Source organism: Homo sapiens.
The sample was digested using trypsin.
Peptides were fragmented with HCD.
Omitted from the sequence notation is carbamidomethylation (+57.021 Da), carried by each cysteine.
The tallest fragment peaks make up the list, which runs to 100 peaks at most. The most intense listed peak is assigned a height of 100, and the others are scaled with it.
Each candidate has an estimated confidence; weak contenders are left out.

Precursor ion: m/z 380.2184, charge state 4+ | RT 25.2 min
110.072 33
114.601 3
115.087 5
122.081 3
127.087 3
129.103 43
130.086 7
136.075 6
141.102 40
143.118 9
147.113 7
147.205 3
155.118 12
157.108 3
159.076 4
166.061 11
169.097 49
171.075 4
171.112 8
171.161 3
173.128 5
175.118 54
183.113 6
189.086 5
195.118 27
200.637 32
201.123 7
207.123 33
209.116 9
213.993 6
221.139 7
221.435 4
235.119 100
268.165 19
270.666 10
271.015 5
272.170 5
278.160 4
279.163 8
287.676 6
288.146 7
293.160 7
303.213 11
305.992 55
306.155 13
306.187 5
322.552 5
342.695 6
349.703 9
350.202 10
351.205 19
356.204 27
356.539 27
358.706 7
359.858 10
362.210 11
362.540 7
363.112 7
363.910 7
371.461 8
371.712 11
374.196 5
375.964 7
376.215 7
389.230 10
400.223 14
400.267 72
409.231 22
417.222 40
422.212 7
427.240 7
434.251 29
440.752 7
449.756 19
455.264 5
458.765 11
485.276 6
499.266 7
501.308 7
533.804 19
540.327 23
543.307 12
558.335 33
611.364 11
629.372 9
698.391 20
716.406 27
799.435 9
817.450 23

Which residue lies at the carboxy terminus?
R (arginine).

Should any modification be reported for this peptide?
None.

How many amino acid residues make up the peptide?
It has 15 residues.

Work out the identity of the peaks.
110.072 [immonium H] | 141.102 [AP-CO internal] | 143.118 [AV-CO internal] | 157.108 [y1-H2O] | 159.076 [SA internal] | 169.097 [AP internal] | 171.075 [TS-H2O internal] | 171.112 [AV internal] | 173.128 [VT-CO internal] | 175.118 [y1] | 183.113 [b2-NH3] | 189.086 [TS internal] | 200.637 [y3^2] | 201.123 [VT internal] | 207.123 [PH-CO internal] | 209.116 [b4-NH3^2] | 235.119 [PH internal] | 268.165 [PAV internal] | 270.666 [y5-H2O^2] | 293.160 [b6-NH3^2] | 303.213 [y2] | 306.155 [APH internal] | 306.187 [y6-H2O^2] | 342.695 [b7-NH3^2] | 349.703 [y7-H2O^2] | 351.205 [b7^2] | 358.706 [y7^2] | 362.210 [y11^3] | 375.964 [parent-NH3^4] | 376.215 [parent-NH3^4+i] | 400.223 [y8-H2O^2] | 400.267 [y3] | 409.231 [y8^2] | 417.222 [b4-NH3] | 434.251 [b4] | 449.756 [y9-H2O^2] | 458.765 [y9^2] | 485.276 [y10-H2O^2] | 501.308 [y4] | 533.804 [y11-H2O^2] | 540.327 [y5-H2O] | 558.335 [y5] | 611.364 [y6-H2O] | 629.372 [y6] | 698.391 [y7-H2O] | 716.406 [y7] | 799.435 [y8-H2O] | 817.450 [y8]

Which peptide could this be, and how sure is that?
- KAPHPAVTSAGTPKR (99%)

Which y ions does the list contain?
y1, y2, y3, y4, y5, y6, y7, y8, y9 and y11.

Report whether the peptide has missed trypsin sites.
2; cleavage was missed after K1 and K14.

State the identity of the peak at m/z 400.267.
m/z 400.267 = y3; the last 3 residues (PKR), charge 1+.

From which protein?
Cyclin-dependent kinase 5 activator 1 (CDK5R1, Q15078), residues 127 to 141.